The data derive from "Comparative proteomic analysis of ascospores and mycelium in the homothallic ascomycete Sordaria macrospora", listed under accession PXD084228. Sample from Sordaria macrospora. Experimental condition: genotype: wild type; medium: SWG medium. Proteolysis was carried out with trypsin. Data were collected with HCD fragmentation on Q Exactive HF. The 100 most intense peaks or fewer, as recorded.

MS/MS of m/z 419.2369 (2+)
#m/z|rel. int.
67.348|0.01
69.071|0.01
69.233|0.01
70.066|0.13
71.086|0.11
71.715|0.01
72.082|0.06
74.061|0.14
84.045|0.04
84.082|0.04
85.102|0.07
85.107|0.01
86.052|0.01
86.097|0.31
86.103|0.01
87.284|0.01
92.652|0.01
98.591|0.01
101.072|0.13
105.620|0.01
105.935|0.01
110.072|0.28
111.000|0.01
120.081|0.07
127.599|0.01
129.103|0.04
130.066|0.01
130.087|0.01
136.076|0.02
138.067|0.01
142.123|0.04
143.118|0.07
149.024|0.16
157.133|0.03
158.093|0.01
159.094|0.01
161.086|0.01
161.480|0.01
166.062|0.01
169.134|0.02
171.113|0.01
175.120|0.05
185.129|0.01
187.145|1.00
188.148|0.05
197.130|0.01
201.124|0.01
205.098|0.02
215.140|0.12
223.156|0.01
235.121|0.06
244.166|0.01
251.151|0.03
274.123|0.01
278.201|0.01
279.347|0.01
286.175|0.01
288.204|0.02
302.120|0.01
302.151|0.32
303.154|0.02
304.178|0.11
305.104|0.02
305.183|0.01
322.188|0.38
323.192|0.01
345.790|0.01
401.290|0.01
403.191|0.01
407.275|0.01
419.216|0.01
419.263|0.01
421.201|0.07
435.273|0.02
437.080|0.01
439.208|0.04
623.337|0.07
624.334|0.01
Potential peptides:
#1 TLAIHPW | 0.90
Chemical formula: C41H60N10O9 | Calculated mass: 836.4545 Da | Matched intensity: 69% | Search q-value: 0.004 | Protein's organism: Sordaria macrospora | Termini: one end was not made by the enzyme
Peak annotations: Imm-P (70.07) | a1 (74.06) | Imm-L/I (86.10) | Imm-H (110.07) | internal LA-CO (157.13) | Imm-W (159.09) | internal LA (185.13) | a2 (187.15) | a2 iso1 (188.15) | b2-H2O (197.13) | y1 (205.10) | b2 (215.14) | internal IH-CO (223.16) | internal HP (235.12) | internal IH (251.15) | b3 (286.18) | y2 (302.15) | y2 iso1 (303.15) | internal AIH (322.19) | internal AIH iso1 (323.19) | y3-H2O (421.20) | internal LAIH (435.27) | y3 (439.21) | y5 (623.34)